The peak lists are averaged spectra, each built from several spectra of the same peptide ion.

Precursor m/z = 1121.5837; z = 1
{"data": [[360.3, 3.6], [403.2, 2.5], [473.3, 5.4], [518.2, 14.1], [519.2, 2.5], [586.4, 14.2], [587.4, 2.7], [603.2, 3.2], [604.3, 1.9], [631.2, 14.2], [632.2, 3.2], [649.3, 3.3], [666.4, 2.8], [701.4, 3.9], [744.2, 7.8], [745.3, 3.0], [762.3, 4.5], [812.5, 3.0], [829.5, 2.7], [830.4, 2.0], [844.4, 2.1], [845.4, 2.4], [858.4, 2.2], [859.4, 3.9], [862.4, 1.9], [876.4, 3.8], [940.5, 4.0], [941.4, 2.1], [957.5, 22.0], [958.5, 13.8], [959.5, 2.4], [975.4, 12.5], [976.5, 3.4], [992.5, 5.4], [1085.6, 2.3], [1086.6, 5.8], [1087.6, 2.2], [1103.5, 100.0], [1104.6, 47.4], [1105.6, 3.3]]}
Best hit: EYQDLLNVK (99%)
Modified residues: none; Molecular formula: C50H80N12O17; Intensity explained: 65%; Residues the ladder does not order: L6-V8
Peak labels:
y4+: 473.3
b4-H2O+: 518.2
b4-H2O+ M+1: 519.2
y5+: 586.4
y5+ M+1: 587.4
b5-H2O+: 631.2
b5-H2O+ M+1: 632.2
y6+: 701.4
y7+: 829.5
b7-H2O+: 858.4
b8-H2O+: 957.5
b8-H2O+ M+1: 958.5
b8+: 975.4
b8+ M+1: 976.5
y8+: 992.5
parent-H2O+: 1103.5

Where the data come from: This one is from Rattus norvegicus. Fragment ions were generated by CID. Low-resolution MS/MS; allow 0.5 m/z on fragment masses.